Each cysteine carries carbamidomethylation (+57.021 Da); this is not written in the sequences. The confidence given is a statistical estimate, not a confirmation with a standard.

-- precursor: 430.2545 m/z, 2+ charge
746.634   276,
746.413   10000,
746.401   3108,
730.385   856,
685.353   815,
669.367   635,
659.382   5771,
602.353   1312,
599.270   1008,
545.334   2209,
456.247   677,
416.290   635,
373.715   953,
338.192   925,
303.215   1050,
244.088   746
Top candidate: LSGGELKR
Probability correct: 99%
Precursor mass error: +2.5 ppm; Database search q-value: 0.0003; Residues whose order the peaks leave open: K7-R8
Interpreted peaks: 303.22 y2, 373.72 y7^2+, 416.29 y3, 545.33 y4, 602.35 y5, 659.38 y6, 746.41 y7

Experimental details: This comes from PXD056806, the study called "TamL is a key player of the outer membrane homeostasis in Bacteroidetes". Species of origin: Flavobacterium johnsoniae. Sample conditions: medium: CYE medium. For digestion, trypsin was used. Acquired on timsTOF Pro.